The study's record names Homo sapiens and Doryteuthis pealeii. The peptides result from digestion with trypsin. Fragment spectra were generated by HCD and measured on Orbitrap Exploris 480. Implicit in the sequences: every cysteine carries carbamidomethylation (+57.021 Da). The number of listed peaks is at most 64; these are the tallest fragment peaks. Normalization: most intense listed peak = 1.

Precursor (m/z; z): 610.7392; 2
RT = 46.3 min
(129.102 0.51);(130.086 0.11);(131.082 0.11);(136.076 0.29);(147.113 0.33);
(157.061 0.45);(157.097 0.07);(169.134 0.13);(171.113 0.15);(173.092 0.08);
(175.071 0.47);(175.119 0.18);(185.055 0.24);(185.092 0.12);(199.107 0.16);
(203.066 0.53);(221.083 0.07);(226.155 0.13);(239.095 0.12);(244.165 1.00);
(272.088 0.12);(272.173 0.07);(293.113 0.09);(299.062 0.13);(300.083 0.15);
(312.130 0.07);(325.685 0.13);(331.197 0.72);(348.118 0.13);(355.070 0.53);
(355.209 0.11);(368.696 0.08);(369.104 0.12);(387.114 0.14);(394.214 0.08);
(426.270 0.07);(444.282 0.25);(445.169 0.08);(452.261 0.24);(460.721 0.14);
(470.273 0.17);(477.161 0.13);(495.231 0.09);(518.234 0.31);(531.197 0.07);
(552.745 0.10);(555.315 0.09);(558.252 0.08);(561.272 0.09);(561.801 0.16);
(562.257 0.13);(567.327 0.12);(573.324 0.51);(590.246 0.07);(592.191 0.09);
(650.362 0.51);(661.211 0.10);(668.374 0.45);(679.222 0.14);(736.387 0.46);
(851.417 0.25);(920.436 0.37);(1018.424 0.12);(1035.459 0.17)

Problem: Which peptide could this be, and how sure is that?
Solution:
1) SDS[Phospho]DYELSPK, probability 99%

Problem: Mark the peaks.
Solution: 244.17 = y2; 331.20 = y3; 203.07 = b2; 573.32 = y5; 129.10 = y1-H2O; 175.07 = a2; 736.39 = y6; 920.44 = y8-H3PO4; 147.11 = y1; 518.23 = y9-H3PO4(2+); 136.08 = imm(Y); 851.42 = y7; 444.28 = y4; 185.06 = b2-H2O; 1035.46 = y9-H3PO4; 460.72 = y8-H3PO4(2+); 679.22 = b6-H3PO4; 387.11 = b4-H3PO4; 226.16 = y2-H2O; 185.09 = SP internal; 272.09 = b3-H3PO4; 130.09 = y1-NH3; 293.11 = YE internal; 555.32 = y5-H2O; 368.70 = y6(2+); 157.10 = SP-CO internal; 426.27 = y4-H2O

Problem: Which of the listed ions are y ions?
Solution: y1, y2, y3, y4, y5, y6 and y7.